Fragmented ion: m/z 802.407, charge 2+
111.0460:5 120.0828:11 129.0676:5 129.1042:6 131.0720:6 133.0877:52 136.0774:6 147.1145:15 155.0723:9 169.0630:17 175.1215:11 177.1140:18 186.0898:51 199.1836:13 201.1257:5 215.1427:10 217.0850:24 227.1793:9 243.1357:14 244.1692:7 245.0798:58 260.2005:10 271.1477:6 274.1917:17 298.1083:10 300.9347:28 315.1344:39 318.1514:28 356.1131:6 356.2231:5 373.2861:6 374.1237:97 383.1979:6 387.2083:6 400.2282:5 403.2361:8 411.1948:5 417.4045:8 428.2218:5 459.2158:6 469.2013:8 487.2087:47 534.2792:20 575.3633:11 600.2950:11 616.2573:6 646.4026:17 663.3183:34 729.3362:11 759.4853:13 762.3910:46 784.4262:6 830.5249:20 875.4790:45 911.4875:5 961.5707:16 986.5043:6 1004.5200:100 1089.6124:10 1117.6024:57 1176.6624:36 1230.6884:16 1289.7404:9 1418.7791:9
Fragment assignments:
* 175.12 = y(1)
* 199.18 = internal LI-CO
* 215.14 = internal EL-CO
* 217.09 = a(2)
* 227.18 = internal LI
* 243.14 = internal EL
* 245.08 = b(2)
* 274.19 = y(2)
* 356.11 = b(3)-H2O
* 356.22 = internal ELI
* 374.12 = b(3)
* 403.24 = y(3)
* 459.22 = a(4)
* 469.20 = b(4)-H2O
* 487.21 = b(4)
* 534.28 = y(4)
* 600.30 = b(5)
* 663.32 = y(5)
* 729.34 = b(6)
* 762.39 = y(6)
* 875.48 = y(7)
* 986.50 = y(8)-H2O
* 1004.52 = y(8)
* 1117.60 = y(9)
* 1230.69 = y(10)
Top hit: DEELIELVEMEVR
ID confidence: 0.50
Alternatives: DEELLELVEMEVR, 0.50
These differ only by I and L, which have the same mass.
Neutral mass: 1602.799 Da

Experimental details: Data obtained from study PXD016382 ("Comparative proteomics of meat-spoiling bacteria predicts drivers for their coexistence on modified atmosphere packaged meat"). Conditions of this sample: material: bacterial cells; medium: meat simulation medium; time: exponential growth phase. The enzyme used for digestion was trypsin. Instrument = Q Exactive HF-X; fragmentation = HCD.